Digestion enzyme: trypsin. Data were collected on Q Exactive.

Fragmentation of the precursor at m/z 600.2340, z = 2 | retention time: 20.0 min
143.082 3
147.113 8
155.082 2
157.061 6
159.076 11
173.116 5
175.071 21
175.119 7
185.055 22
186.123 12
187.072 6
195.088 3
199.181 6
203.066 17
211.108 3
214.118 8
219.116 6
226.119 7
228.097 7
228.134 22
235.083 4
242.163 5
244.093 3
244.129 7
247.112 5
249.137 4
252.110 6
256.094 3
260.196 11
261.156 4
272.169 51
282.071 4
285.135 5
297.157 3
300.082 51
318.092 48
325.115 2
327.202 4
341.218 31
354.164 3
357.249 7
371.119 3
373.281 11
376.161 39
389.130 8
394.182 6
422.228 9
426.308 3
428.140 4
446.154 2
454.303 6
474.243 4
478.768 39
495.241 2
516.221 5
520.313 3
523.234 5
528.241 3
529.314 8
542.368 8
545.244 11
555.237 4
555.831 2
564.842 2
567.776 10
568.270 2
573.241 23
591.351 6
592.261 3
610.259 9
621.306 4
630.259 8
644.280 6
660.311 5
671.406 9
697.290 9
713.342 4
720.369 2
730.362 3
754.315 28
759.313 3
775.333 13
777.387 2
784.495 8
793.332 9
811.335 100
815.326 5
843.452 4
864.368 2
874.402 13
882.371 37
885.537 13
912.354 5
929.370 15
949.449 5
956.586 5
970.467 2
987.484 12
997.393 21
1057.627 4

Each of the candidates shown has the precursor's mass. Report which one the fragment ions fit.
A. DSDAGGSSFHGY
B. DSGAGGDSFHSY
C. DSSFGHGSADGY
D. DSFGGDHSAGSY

A, namely DSDAGGSSFHGY. Count the b and y ions that match: 12 for A, 2 for B, 2 for C and 2 for D.

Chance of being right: 0.99
Interpreted peaks:
159.076 → int(DA-CO)
175.071 → a2
185.055 → b2-H2O
187.072 → int(DA)
195.088 → int(HG)
203.066 → b2
244.093 → int(DAG)
285.135 → int(FH)
300.082 → b3-H2O
318.092 → b3
371.119 → b4-H2O
376.161 → y3
389.130 → b4
428.140 → b5-H2O
446.154 → b5
523.234 → y4
610.259 → y5
697.290 → y6
754.315 → y7
793.332 → y8-H2O
811.335 → y8
864.368 → y9-H2O
882.371 → y9
997.393 → y10